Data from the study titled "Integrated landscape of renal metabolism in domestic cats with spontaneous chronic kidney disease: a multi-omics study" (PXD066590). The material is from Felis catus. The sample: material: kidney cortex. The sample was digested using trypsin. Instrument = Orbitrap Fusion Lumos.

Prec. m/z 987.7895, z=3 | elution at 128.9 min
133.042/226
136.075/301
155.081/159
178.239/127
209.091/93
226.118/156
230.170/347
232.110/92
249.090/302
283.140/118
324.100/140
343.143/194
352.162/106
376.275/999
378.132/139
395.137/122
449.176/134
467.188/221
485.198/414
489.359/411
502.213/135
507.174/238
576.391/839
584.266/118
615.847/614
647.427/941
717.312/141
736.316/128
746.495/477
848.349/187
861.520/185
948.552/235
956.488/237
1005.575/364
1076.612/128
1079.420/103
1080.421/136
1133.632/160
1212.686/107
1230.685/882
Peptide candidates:
1. M[Oxidation]TEEPLMC[Carbamidomethyl]AYC[Carbamidomethyl]VTEPGAGSDVASIK[TMT6plex] (confidence 99%)
Theoretical neutral mass: 2960.3479 Da | Error: -0.4 ppm | Source protein: Medium-chain specific acyl-CoA dehydrogenase, mitochondrial (ALDH1A3, A0ABI7Y1A1) | Protein positions: 209-233 | Species: Felis catus | Neutral mass: 2960.347 Da
Identified fragments:
133.042,immonium C(cam)
136.075,immonium Y
155.081,PG internal
226.118,PGA internal
230.170,whole tag
249.090,b2
283.140,PGAG internal
324.100,YC[Carbamidomethyl] internal
376.275,y1
378.132,b3
395.137,C[Carbamidomethyl]AY internal
485.198,PGAGSD internal
489.359,y2
502.213,PLMC[Carbamidomethyl] internal
507.174,b4
576.391,y3
615.847,y11++
647.427,y4
717.312,b6
736.316,PLMC[Carbamidomethyl]AY internal
746.495,y5
848.349,b7
861.520,y6
948.552,y7
1005.575,y8
1076.612,y9
1079.420,b9
1080.421,b9 iso1
1133.632,y10
1230.685,y11